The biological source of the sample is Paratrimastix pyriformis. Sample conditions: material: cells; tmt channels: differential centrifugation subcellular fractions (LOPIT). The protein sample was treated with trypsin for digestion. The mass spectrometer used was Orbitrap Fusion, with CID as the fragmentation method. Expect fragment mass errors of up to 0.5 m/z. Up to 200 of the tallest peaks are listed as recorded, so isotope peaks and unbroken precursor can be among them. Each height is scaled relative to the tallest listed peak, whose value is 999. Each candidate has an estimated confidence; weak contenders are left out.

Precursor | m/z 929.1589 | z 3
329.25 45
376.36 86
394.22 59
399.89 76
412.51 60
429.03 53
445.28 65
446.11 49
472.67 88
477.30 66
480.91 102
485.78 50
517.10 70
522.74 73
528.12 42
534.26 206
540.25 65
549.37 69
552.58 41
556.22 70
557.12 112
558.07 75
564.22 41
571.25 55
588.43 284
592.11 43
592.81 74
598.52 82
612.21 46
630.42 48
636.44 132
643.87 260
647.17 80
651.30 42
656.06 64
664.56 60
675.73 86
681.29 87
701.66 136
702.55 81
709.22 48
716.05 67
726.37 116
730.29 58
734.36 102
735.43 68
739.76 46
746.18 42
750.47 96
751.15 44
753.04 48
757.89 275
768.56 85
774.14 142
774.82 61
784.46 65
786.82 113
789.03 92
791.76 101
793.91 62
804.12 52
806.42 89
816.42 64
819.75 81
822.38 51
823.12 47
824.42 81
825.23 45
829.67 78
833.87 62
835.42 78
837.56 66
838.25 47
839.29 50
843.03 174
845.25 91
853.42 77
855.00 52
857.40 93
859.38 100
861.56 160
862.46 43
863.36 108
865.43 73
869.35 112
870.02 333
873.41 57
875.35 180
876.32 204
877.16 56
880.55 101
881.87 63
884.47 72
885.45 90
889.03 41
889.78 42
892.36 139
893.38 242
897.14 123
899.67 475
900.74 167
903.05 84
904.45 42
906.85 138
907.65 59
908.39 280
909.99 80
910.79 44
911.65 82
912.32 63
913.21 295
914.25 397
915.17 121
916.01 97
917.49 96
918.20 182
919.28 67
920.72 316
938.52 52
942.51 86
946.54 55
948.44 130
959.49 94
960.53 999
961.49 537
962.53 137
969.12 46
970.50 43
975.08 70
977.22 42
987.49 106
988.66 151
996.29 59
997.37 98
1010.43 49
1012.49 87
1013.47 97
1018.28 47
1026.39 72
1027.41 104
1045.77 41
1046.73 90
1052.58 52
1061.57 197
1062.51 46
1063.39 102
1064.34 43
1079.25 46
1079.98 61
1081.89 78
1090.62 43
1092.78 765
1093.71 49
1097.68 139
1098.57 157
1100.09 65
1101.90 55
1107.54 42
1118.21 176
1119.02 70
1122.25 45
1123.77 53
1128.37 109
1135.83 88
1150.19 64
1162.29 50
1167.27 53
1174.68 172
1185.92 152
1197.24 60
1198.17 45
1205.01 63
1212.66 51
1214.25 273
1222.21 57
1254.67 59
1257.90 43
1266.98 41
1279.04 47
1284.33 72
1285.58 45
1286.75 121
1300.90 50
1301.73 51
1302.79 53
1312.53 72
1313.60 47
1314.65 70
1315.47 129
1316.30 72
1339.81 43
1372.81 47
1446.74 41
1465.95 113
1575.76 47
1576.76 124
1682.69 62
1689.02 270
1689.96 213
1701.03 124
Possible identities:
* [+229.1629]-DTAAWTIGQIC[+57.0215]ELHPESIGTK[+229.1629] 0.99
Elemental formula: C117[13C]8H199N29[15N]2O38S; Matched intensity: 23%; Cleavages seen: 13 of 20; From protein: Importin subunit beta-1 (PAPYR_1451, A0ABQ8USY4); Location: 428-448; Neutral mass: 2784.455 Da; Stretches of unproven order: D1-A4, W5-T6, G8-I10, S17-I18
Matched peaks:
| m/z | ion |
|---|---|
| 376.36 | y1 |
| 477.30 | y2 |
| 534.26 | y3 |
| 734.36 | y5 |
| 863.36 | y6 |
| 960.53 | y7 |
| 480.91 | y7++ |
| 1097.68 | y8 |
| 1339.81 | y10 |
| 750.47 | y11++ |
| 899.67 | y14++ |
| 588.43 | b4 |
| 875.35 | b6 |
| 988.66 | b7 |
| 1286.75 | b10 |
| 643.87 | b10++ |
| 1446.74 | b11 |
| 1575.76 | b12 |
| 1689.02 | b13 |
| 845.25 | b13++ |
| 942.51 | y7-H2O |
| 857.40 | b6-H2O |
| 961.49 | y7 isotope |
| 1689.96 | b13 isotope |